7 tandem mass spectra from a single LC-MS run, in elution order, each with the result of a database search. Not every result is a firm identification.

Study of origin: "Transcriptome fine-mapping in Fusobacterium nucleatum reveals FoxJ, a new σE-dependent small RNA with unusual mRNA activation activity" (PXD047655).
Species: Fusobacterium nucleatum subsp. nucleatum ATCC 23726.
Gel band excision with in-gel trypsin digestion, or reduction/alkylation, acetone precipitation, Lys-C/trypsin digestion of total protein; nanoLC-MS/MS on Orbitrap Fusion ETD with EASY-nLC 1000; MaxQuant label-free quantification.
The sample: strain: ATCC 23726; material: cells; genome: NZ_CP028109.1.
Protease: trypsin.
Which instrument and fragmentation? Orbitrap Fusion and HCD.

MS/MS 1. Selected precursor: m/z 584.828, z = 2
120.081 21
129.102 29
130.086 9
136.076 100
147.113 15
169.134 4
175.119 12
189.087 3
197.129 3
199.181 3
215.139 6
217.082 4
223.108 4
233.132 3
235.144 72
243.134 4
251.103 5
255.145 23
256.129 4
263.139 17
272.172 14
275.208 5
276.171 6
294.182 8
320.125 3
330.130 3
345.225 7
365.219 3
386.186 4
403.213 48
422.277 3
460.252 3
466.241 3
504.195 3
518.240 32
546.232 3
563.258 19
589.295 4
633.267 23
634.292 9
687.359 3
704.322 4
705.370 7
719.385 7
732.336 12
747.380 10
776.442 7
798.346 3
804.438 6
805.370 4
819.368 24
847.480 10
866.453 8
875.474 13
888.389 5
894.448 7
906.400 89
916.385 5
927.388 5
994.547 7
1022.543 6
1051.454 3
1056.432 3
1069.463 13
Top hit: RGFSN(+0.98)AIFKK
Probability correct: 0.80
Other candidates: IRNYGTVAFK, probability 0.10
Fragment assignments under the best match:
120.081 21 imm F
129.102 29 y1-H2O+
130.086 9 y1-NH3+
136.076 100 ?
147.113 15 y1+
169.134 4 ?
175.119 12 ?
189.087 3 ?
197.129 3 ?
199.181 3 ?
215.139 6 ?
217.082 4 ?
223.108 4 ?
233.132 3 ?
235.144 72 ?
243.134 4 ?
251.103 5 ?
255.145 23 ?
256.129 4 ?
263.139 17 ?
272.172 14 ?
275.208 5 y2+
276.171 6 ?
294.182 8 ?
320.125 3 ?
330.130 3 ?
345.225 7 ?
365.219 3 ?
386.186 4 ?
403.213 48 ?
422.277 3 y3+
460.252 3 ?
466.241 3 ?
504.195 3 ?
518.240 32 ?
546.232 3 b5-NH3+
563.258 19 b5+
589.295 4 ?
633.267 23 ?
634.292 9 b6+
687.359 3 ?
704.322 4 ?
705.370 7 ?
719.385 7 a7+
732.336 12 ?
747.380 10 b7+
776.442 7 ?
798.346 3 ?
804.438 6 ?
805.370 4 ?
819.368 24 ?
847.480 10 ?
866.453 8 a8+
875.474 13 ?
888.389 5 ?
894.448 7 b8+
906.400 89 ?
916.385 5 ?
927.388 5 ?
994.547 7 a9+
1022.543 6 b9+
1051.454 3 ?
1056.432 3 ?
1069.463 13 ?

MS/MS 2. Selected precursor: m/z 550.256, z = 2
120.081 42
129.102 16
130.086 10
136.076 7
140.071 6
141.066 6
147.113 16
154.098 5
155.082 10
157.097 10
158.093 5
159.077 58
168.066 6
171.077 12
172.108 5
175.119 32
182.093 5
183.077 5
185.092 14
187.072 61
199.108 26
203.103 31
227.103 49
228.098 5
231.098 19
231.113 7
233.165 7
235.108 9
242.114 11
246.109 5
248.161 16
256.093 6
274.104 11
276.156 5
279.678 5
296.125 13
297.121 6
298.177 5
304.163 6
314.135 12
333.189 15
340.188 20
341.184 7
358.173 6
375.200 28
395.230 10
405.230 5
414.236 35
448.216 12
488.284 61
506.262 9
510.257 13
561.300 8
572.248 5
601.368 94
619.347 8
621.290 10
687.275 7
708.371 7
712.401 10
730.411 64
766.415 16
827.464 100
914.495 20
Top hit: QADFQN(+0.98)FTK
Probability correct: 0.85
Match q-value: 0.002 | Protein's organism: Fusobacterium nucleatum
Fragment assignments:
120.081 42 imm F
129.102 16 y1-H2O+
130.086 10 y1-NH3+
136.076 7 ?
140.071 6 ?
141.066 6 ?
147.113 16 y1+
154.098 5 ?
155.082 10 ?
157.097 10 ?
158.093 5 ?
159.077 58 ?
168.066 6 ?
171.077 12 ?
172.108 5 a2+
175.119 32 ?
182.093 5 b2-H2O+
183.077 5 b2-NH3+
185.092 14 ?
187.072 61 ?
199.108 26 ?
203.103 31 ?
227.103 49 ?
228.098 5 ?
231.098 19 ?
231.113 7 ?
233.165 7 ?
235.108 9 ?
242.114 11 ?
246.109 5 ?
248.161 16 y2+
256.093 6 ?
274.104 11 ?
276.156 5 ?
279.678 5 ?
296.125 13 ?
297.121 6 b3-H2O+
298.177 5 ?
304.163 6 ?
314.135 12 ?
333.189 15 ?
340.188 20 ?
341.184 7 ?
358.173 6 ?
375.200 28 ?
395.230 10 y3+
405.230 5 ?
414.236 35 ?
448.216 12 ?
488.284 61 ?
506.262 9 ?
510.257 13 y4+
561.300 8 ?
572.248 5 b5-H2O+
601.368 94 ?
619.347 8 ?
621.290 10 y5-NH3+
687.275 7 b6-H2O+
708.371 7 ?
712.401 10 ?
730.411 64 ?
766.415 16 ?
827.464 100 ?
914.495 20 ?

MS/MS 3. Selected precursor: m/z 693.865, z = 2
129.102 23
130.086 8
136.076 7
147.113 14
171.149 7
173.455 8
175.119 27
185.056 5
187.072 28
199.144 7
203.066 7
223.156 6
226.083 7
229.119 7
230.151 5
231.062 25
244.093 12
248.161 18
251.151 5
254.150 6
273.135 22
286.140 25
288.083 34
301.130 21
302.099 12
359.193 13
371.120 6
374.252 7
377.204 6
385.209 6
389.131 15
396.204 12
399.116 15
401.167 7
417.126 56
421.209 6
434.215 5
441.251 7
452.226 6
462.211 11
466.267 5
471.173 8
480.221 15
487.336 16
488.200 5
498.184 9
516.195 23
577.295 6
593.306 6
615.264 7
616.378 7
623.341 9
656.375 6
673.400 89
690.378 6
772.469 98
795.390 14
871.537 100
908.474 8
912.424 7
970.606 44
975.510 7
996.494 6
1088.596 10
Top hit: DN(+0.98)GEVVVGEIAKR
Probability correct: 0.98
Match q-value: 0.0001 | Protein's organism: Fusobacterium nucleatum
Fragment assignments:
129.102 23 ?
130.086 8 ?
136.076 7 ?
147.113 14 ?
171.149 7 int VV-CO
173.455 8 ?
175.119 27 y1+
185.056 5 ?
187.072 28 int GE
199.144 7 int VV
203.066 7 a2+
223.156 6 ?
226.083 7 ?
229.119 7 int EV
230.151 5 ?
231.062 25 b2+
244.093 12 ?
248.161 18 ?
251.151 5 ?
254.150 6 ?
273.135 22 ?
286.140 25 int GEV
288.083 34 b3+
301.130 21 ?
302.099 12 int N(+0.98)GE
359.193 13 ?
371.120 6 ?
374.252 7 y3+
377.204 6 ?
385.209 6 int GEVV
389.131 15 a4+
396.204 12 ?
399.116 15 b4-H2O+
401.167 7 int N(+0.98)GEV
417.126 56 b4+
421.209 6 ?
434.215 5 ?
441.251 7 ?
452.226 6 ?
462.211 11 ?
466.267 5 ?
471.173 8 ?
480.221 15 ?
487.336 16 y4+
488.200 5 a5+
498.184 9 b5-H2O+
516.195 23 b5+
577.295 6 ?
593.306 6 ?
615.264 7 b6+
616.378 7 y5+
623.341 9 ?
656.375 6 y6-NH3+
673.400 89 y6+
690.378 6 ?
772.469 98 y7+
795.390 14 ?
871.537 100 y8+
908.474 8 ?
912.424 7 ?
970.606 44 y9+
975.510 7 ?
996.494 6 ?
1088.596 10 ?

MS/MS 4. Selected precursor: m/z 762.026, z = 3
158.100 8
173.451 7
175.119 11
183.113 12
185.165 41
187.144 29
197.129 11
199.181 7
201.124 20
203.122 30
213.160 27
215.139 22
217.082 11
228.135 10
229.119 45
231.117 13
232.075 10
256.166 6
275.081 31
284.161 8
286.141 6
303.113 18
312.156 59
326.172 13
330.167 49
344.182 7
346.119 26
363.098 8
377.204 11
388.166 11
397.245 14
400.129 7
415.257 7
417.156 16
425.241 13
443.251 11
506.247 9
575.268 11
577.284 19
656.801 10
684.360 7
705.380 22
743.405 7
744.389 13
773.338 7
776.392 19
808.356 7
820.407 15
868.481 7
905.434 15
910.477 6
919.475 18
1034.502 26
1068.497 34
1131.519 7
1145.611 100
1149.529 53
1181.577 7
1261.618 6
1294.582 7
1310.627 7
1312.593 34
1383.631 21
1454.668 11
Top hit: IDTIINC(+57.02)AAYN(+0.98)DVDKAETEK
Probability correct: 0.99
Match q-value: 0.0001 | Protein's organism: Fusobacterium nucleatum
Fragment assignments:
158.100 8 ?
173.451 7 ?
175.119 11 ?
183.113 12 ?
185.165 41 ?
187.144 29 int TI-CO
197.129 11 int TI-H2O
199.181 7 ?
201.124 20 a2+
203.122 30 ?
213.160 27 ?
215.139 22 int TI
217.082 11 int DT
228.135 10 int IN
229.119 45 b2+
231.117 13 ?
232.075 10 int C(+57.02)A
256.166 6 ?
275.081 31 int NC(+57.02)
284.161 8 ?
286.141 6 ?
303.113 18 int C(+57.02)AA
312.156 59 b3-H2O+
326.172 13 ?
330.167 49 b3+
344.182 7 ?
346.119 26 int NC(+57.02)A
363.098 8 ?
377.204 11 y3+
388.166 11 int INC(+57.02)
397.245 14 ?
400.129 7 ?
415.257 7 a4+
417.156 16 int NC(+57.02)AA
425.241 13 b4-H2O+
443.251 11 b4+
506.247 9 y4+
575.268 11 y10++
577.284 19 y5+
656.801 10 y11++
684.360 7 ?
705.380 22 y6+
743.405 7 ?
744.389 13 ?
773.338 7 ?
776.392 19 ?
808.356 7 ?
820.407 15 y7+
868.481 7 ?
905.434 15 ?
910.477 6 ?
919.475 18 y8+
1034.502 26 y9+
1068.497 34 ?
1131.519 7 y10-H2O+
1145.611 100 ?
1149.529 53 y10+
1181.577 7 ?
1261.618 6 ?
1294.582 7 y11-H2O+
1310.627 7 ?
1312.593 34 y11+
1383.631 21 y12+
1454.668 11 y13+

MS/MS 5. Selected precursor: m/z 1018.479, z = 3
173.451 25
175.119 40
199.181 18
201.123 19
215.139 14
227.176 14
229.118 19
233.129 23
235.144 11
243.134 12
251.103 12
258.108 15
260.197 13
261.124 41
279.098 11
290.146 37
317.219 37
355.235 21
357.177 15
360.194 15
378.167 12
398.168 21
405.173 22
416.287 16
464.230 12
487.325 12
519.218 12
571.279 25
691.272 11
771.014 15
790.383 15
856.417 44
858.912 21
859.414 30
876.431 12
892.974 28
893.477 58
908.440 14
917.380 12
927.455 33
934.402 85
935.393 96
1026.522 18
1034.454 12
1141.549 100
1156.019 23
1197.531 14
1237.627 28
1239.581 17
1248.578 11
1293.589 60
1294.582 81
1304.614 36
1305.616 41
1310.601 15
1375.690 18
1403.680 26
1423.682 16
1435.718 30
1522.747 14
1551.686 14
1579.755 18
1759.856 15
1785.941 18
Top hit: VIRDEAGDAVDYVVEQPYVPFGN(+0.98)NDDR
Probability correct: 0.85
Other candidates: VIRDEAGDAVDYVVEQPYVPFGNN(+0.98)DDR, probability 0.10
Protein's organism: Fusobacterium nucleatum
Fragment assignments under the best match:
173.451 25 ?
175.119 40 y1+
199.181 18 ?
201.123 19 int VE-CO
215.139 14 ?
227.176 14 ?
229.118 19 int VE
233.129 23 int PY-CO
235.144 11 ?
243.134 12 ?
251.103 12 y4-H2O++
258.108 15 int EQ
260.197 13 ?
261.124 41 int PY
279.098 11 int DY
290.146 37 y2+
317.219 37 ?
355.235 21 ?
357.177 15 int VEQ
360.194 15 int PYV
378.167 12 int VDY
398.168 21 ?
405.173 22 y3+
416.287 16 ?
464.230 12 b9++
487.325 12 ?
519.218 12 y4+
571.279 25 b11++
691.272 11 y6+
771.014 15 ?
790.383 15 ?
856.417 44 b8+
858.912 21 ?
859.414 30 ?
876.431 12 ?
892.974 28 ?
893.477 58 ?
908.440 14 ?
917.380 12 y8-H2O+
927.455 33 b9+
934.402 85 ?
935.393 96 y8+
1026.522 18 b10+
1034.454 12 y9+
1141.549 100 b11+
1156.019 23 ?
1197.531 14 ?
1237.627 28 ?
1239.581 17 ?
1248.578 11 ?
1293.589 60 ?
1294.582 81 y11+
1304.614 36 b12+
1305.616 41 b12+ iso1
1310.601 15 ?
1375.690 18 a13+
1403.680 26 b13+
1423.682 16 ?
1435.718 30 ?
1522.747 14 ?
1551.686 14 y13+
1579.755 18 ?
1759.856 15 b16+
1785.941 18 ?

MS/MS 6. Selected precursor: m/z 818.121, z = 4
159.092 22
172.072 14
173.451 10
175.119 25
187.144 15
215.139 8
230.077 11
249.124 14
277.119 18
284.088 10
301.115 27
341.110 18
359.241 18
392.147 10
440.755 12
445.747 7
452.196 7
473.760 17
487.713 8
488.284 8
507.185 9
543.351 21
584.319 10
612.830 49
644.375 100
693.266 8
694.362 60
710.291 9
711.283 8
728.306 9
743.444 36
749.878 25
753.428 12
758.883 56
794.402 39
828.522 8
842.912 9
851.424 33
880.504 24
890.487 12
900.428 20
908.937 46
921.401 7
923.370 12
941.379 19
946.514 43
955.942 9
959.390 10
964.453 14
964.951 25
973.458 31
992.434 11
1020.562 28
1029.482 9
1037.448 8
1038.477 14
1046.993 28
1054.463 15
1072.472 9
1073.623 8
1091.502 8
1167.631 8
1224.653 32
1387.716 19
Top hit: unassigned

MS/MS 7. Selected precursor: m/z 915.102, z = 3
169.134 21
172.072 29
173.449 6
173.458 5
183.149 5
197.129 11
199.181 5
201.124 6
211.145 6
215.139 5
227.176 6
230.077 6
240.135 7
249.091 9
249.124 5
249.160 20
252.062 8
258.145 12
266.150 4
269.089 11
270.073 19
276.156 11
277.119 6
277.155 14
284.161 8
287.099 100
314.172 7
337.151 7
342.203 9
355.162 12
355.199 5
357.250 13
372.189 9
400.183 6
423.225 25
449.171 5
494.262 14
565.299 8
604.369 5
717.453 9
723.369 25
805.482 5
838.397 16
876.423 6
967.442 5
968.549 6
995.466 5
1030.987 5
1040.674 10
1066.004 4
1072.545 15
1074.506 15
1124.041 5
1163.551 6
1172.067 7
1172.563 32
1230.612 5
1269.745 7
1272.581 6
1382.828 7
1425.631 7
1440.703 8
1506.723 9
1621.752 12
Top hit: GNDLPVSAFLGREDGTFEN(+0.98)GTAAFEK
Probability correct: 0.99
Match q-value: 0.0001 | Protein's organism: Fusobacterium nucleatum
Fragment assignments:
169.134 21 int PV-CO
172.072 29 b2+
173.449 6 ?
173.458 5 ?
183.149 5 int LP-CO
197.129 11 int PV
199.181 5 ?
201.124 6 ?
211.145 6 int LP
215.139 5 ?
227.176 6 ?
230.077 6 int ND
240.135 7 ?
249.091 9 ?
249.124 5 int TF
249.160 20 ?
252.062 8 ?
258.145 12 y2-H2O+
266.150 4 int PVS-H2O
269.089 11 b3-H2O+
270.073 19 b3-NH3+
276.156 11 y2+
277.119 6 int FE
277.155 14 ?
284.161 8 int PVS
287.099 100 b3+
314.172 7 ?
337.151 7 ?
342.203 9 ?
355.162 12 ?
355.199 5 int PVSA
357.250 13 ?
372.189 9 a4+
400.183 6 b4+
423.225 25 y3+
449.171 5 int FEN(+0.98)G
494.262 14 y4+
565.299 8 y5+
604.369 5 ?
717.453 9 ?
723.369 25 y7+
805.482 5 ?
838.397 16 y8+
876.423 6 ?
967.442 5 y9+
968.549 6 ?
995.466 5 y18++
1030.987 5 y19++
1040.674 10 ?
1066.004 4 ?
1072.545 15 ?
1074.506 15 y20++
1124.041 5 y21++
1163.551 6 y22-H2O++
1172.067 7 ?
1172.563 32 y22++
1230.612 5 ?
1269.745 7 ?
1272.581 6 y12+
1382.828 7 ?
1425.631 7 ?
1440.703 8 ?
1506.723 9 ?
1621.752 12 ?